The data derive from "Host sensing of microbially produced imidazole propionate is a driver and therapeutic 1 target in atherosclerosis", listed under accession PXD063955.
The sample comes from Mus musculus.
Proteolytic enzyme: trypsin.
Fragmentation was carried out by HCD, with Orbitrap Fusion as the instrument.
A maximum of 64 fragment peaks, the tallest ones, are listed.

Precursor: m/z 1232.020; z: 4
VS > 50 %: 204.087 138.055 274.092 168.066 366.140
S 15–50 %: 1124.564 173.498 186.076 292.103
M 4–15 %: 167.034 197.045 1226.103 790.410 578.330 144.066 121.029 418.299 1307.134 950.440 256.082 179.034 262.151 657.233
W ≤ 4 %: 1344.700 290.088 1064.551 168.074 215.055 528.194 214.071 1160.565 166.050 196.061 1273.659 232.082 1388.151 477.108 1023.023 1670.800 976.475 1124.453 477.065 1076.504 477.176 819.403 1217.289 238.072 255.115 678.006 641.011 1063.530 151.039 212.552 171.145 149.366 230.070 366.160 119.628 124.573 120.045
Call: (+304.21)-LC(+57.02)PDC(+57.02)PLLAPLNDSR plus an N-glycan near 2880 Da; its composition is open (prob. 0.90)
Neutral mass: 4924.051 Da
Matched peaks: 204.087 oxonium HexNAc | 138.055 oxonium HexNAc fragment | 168.066 oxonium HexNAc-2H2O | 366.140 oxonium HexHexNAc | 1124.564 Y1²⁺ | 186.076 oxonium HexNAc-H2O | 1226.103 Y2²⁺ | 790.410 b(4) | 578.330 b(2) | 144.066 oxonium HexNAc fragment | 418.299 b(1) | 1307.134 Y3²⁺ | 950.440 b(5) | 262.151 y(2) | 1344.700 b(9) | 528.194 oxonium Hex2HexNAc | 1273.659 b(8) | 1388.151 Y4²⁺ | 1023.023 Y0²⁺